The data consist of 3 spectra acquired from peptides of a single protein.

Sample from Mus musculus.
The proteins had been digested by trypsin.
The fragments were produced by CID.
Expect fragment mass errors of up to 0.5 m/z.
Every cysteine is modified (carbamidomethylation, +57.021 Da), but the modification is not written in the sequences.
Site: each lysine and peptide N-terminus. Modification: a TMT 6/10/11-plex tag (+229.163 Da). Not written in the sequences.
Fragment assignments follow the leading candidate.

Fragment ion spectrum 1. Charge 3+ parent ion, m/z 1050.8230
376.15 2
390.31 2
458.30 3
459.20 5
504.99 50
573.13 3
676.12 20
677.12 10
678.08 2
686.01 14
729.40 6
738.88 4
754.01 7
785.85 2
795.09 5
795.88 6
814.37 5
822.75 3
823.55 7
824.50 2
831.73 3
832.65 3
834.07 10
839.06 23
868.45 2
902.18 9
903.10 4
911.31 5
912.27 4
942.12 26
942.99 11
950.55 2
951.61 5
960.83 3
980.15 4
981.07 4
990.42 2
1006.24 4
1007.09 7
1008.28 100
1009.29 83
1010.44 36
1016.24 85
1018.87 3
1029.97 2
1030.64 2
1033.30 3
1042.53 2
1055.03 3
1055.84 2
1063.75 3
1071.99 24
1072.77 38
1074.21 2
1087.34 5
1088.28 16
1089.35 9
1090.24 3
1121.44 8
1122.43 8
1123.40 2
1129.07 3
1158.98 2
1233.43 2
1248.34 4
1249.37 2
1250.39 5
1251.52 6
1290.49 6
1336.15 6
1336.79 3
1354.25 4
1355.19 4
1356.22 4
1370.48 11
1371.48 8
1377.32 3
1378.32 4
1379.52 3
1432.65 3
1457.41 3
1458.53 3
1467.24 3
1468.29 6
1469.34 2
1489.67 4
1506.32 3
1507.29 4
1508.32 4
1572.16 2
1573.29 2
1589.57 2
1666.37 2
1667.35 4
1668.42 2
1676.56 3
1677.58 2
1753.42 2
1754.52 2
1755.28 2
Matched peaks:
  573.13 y5+
  814.37 y8+
  911.31 y9+
  1008.28 y10+
  504.99 y10++
  1121.44 y11+
  822.75 y15++
  459.20 b2+
  676.12 b4+
  902.18 b6+
  1088.28 b7+
  1248.34 b8+
  1377.32 b9+
  1506.32 b10+
  1666.37 b11+
  1753.42 b12+
  1071.99 b15++
  1006.24 b14-H2O++
  942.12 b13-H2O++ or b13-NH3++
  677.12 b4+ M+1
  903.10 b6+ M+1
  1089.35 b7+ M+1
  1249.37 b8+ M+1
  1754.52 b12+ M+1
Best candidate: TQGCPEWCEECSFELPPGALDGLLR (prob. 99%)

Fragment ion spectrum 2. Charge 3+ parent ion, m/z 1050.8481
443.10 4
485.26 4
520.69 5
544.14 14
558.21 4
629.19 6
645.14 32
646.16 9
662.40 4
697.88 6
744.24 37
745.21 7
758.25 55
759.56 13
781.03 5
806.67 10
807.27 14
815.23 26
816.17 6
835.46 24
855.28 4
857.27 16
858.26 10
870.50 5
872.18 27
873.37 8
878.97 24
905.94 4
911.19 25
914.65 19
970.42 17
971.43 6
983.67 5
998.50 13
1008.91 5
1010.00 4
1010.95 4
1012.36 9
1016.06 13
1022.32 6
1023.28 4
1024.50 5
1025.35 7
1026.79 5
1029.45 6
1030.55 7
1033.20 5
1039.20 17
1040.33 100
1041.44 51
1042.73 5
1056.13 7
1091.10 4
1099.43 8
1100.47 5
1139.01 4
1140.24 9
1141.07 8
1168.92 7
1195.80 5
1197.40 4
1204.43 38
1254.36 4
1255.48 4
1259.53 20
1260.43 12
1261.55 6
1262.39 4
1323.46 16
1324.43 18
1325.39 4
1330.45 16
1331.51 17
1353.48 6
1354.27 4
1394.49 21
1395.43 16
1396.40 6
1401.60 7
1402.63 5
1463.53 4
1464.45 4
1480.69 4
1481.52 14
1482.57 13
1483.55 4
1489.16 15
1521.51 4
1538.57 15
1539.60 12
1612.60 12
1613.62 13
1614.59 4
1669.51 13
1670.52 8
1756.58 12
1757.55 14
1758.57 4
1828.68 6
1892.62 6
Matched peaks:
  443.10 y3+
  544.14 y4+
  645.14 y5+
  758.25 y6+
  857.27 y7+
  970.42 y8+
  1099.43 y9+
  1259.53 y10+
  1330.45 y11+
  1401.60 y12+
  1612.60 y14+
  807.27 y14++
  1669.51 y15+
  835.46 y15++
  1756.58 y16+
  878.97 y16++
  914.65 y17++
  1140.24 y21++
  1204.43 y23++
  558.21 b3+
  629.19 b4+
  744.24 b5+
  815.23 b6+
  872.18 b7+
  1040.33 b9+
  1323.46 b11+
  1394.49 b12+
  1481.52 b13+
  1538.57 b14+
  911.19 b17++
  1489.16 b27++
  998.50 y18-H2O++
  855.28 b7-NH3+
  1022.32 b9-H2O+
  1463.53 b13-H2O+
  1521.51 b14-NH3+
  1012.36 a9+
  646.16 y5+ M+1
  745.21 b5+ M+1
  816.17 b6+ M+1
  858.26 y7+ M+1
  873.37 b7+ M+1
  971.43 y8+ M+1
  1041.44 b9+ M+1
  1100.47 y9+ M+1
  1260.43 y10+ M+1
  1395.43 b12+ M+1
  1402.63 y12+ M+1
  1482.57 b13+ M+1
  1539.60 b14+ M+1
  1613.62 y14+ M+1
  1670.52 y15+ M+1
  1757.55 y16+ M+1
Best candidate: AQEADAGPAPWASGPNAACELVLTTMHR (prob. 99%)

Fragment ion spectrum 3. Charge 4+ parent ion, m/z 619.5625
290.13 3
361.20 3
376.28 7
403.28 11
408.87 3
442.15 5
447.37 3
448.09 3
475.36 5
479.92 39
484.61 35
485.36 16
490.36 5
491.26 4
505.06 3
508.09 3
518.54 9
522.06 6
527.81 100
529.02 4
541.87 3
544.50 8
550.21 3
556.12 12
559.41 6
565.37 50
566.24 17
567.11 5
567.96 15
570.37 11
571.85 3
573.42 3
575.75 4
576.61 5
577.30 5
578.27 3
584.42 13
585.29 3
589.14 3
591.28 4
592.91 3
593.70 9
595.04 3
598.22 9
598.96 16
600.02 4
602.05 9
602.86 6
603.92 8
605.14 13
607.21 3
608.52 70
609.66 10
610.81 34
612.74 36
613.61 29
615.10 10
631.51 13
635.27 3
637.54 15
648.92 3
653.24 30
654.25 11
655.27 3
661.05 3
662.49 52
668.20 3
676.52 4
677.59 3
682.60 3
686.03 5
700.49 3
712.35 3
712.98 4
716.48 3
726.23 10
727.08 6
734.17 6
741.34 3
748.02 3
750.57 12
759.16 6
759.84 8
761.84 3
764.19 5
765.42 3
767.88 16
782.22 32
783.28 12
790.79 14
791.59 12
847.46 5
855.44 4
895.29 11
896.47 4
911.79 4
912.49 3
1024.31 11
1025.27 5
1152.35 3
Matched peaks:
  290.13 y2+
  403.28 y3+
  653.24 y5+
  782.22 y6+
  895.29 y7+
  1024.31 y8+
  1152.35 y9+
  759.84 y12++
  559.41 b3+
  479.92 b6++
  544.50 b7++
  612.74 b8++
  662.49 b9++
  726.23 b10++
  484.61 b10+++
  790.79 b11++
  527.81 b11+++
  565.37 b12+++
  608.52 b13+++
  637.54 b14+++
  767.88 b17+++
  635.27 y5-H2O+
  567.96 y9-H2O++
  615.10 precursor-H2O++++
  654.25 y5+ M+1
  783.28 y6+ M+1
  896.47 y7+ M+1
  1025.27 y8+ M+1
Best candidate: ELSQRDEHVQELESYIDR (prob. 99%)

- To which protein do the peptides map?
  Rab11 family-interacting protein 5 (Rab11fip5, Q8R361).

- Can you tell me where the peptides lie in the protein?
  TQGCPEWCEECSFELPPGALDGLLR (63-87), AQEADAGPAPWASGPNAACELVLTTMHR (88-115), ELSQRDEHVQELESYIDR (607-624).

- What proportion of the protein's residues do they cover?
  Out of 645 residues, 71; that is 11%.